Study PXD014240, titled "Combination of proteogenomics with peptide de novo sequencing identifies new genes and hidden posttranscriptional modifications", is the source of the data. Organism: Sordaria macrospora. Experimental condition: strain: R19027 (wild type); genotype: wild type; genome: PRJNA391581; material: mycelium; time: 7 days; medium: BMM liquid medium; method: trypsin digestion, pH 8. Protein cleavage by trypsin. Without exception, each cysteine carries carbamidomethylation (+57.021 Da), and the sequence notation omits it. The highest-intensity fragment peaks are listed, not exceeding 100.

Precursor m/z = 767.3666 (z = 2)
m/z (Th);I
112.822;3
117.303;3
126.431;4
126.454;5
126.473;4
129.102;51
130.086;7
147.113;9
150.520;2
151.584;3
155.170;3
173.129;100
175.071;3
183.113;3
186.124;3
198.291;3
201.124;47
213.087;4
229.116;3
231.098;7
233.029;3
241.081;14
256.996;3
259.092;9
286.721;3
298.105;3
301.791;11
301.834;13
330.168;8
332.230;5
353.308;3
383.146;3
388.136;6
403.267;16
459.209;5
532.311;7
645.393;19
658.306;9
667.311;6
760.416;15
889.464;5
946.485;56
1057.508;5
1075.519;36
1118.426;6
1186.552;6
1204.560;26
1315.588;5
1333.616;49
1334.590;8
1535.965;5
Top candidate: TVEEEGEDLEAGKK
Estimated probability: 99%
Other possibilities: none close
Formula: C63H104N16O28
Protein match: Uncharacterized protein (SMACR_01642, A0A8S9A276)
Protein's organism: Sordaria macrospora
Termini: one end was not made by the enzyme
Residues the ladder does not order: T1-V2, G12-K13
Peaks accounted for:
* 129.102 = y1-H2O
* 130.086 = y1-NH3
* 147.113 = y1
* 173.129 = a2
* 183.113 = b2-H2O
* 186.124 = int GK
* 201.124 = b2
* 231.098 = int EE-CO
* 241.081 = int EE-H2O
* 259.092 = int EE
* 330.168 = b3
* 332.230 = y3
* 388.136 = int EEE
* 403.267 = y4
* 459.209 = b4
* 532.311 = y5
* 645.393 = y6
* 658.306 = y12-H2O++
* 667.311 = y12++
* 760.416 = y7
* 889.464 = y8
* 946.485 = y9
* 1057.508 = y10-H2O
* 1075.519 = y10
* 1186.552 = y11-H2O
* 1204.560 = y11
* 1333.616 = y12